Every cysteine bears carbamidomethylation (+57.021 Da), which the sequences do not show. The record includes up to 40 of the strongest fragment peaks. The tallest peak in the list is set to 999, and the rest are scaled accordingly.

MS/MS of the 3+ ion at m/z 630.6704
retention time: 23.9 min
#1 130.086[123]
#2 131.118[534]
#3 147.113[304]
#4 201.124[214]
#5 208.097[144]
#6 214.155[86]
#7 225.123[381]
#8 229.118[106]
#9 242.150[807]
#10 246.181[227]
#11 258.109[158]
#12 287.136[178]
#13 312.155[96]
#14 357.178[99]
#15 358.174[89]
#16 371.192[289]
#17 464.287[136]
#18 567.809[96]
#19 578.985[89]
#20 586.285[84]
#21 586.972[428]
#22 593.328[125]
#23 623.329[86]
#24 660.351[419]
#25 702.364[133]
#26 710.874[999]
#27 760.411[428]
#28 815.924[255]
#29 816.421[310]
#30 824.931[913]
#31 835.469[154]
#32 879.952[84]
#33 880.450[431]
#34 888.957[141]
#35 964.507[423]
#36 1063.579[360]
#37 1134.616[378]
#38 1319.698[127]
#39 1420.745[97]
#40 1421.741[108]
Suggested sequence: IQEVTGQAVENKEAFVK, secure
Modifications: none | Chemical formula: C83H136N22O28 | Share of listed intensity explained: 87% | Cleavages seen: 13 of 16 | Protein's organism: Nezara viridula | Precursor neutral mass: 1888.989 Da | Residues whose order the peaks leave open: G6-Q7, N11-K12, A14-F15
Marked peaks: y1 = 147.113; y2 = 246.181; y4 = 464.287; y5 = 593.328; y7 = 835.469; y8 = 964.507; y9 = 1063.579; y10 = 1134.616; y10 2+ = 567.809; y12 = 1319.698; y12 2+ = 660.351; y13 = 1420.745; y13 2+ = 710.874; y14 2+ = 760.411; y15 2+ = 824.931; y16 2+ = 888.957; b2 = 242.150; b3 = 371.192; y1-NH3 = 130.086; y11-NH3 2+ = 623.329; y13-NH3 2+ = 702.364; y15-H2O 2+ = 815.924; y15-NH3 2+ = 816.421; y16-H2O 2+ = 879.952; y16-NH3 2+ = 880.450; b2-NH3 = 225.123; a2 = 214.155; int VT = 201.124; int EV = 229.118; int QE = 258.109; int TGQ = 287.136; int QEV = 357.178; int TGQA = 358.174; y13 M+1 = 1421.741

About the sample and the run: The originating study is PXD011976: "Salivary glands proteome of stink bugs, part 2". Source organism: Nezara viridula. Conditions of this sample: material: salivary glands; sex and stage: mature female; extract: soluble protein extract, trypsin digest. The sample was digested using trypsin. Run on Q Exactive Plus.